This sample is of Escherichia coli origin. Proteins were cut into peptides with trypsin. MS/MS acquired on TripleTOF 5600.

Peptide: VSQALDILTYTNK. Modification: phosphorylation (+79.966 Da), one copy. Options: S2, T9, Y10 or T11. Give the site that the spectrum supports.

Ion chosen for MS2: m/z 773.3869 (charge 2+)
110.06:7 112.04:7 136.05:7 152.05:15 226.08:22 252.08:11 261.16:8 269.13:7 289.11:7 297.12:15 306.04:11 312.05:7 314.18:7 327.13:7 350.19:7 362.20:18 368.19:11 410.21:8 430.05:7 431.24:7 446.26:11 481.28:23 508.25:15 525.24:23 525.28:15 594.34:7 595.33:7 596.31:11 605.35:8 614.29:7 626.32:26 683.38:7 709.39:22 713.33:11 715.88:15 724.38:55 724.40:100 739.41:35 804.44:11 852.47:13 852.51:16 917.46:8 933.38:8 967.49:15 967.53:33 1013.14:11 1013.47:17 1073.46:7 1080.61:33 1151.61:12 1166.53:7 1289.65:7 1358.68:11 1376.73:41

The peptide is VS[+79.9663]QALDILTYTNK, with the modification on S2. A modification at S2 accounts for y5 at 626.32, y7 at 852.47 and y9 at 1080.61, whereas one at T9 does not. Checked against y5 at 626.32, y7 at 852.47 and y9 at 1080.61: S2 fits, no fit for Y10. Modification at S2 explains y3 at 362.20, y5 at 626.32 and y9 at 1080.61; modification at T11 does not.

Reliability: very strong, 99%
Marked peaks: 261.16 y2, 362.20 y3, 626.32 y5, 852.47 y7, 1080.61 y9, 1151.61 y10, 508.25 y4-NH3, 368.19 b4-H3PO4, 481.28 b5-H3PO4, 596.31 b6-H3PO4, 709.39 b7-H3PO4, 724.38 precursor-H3PO4^2+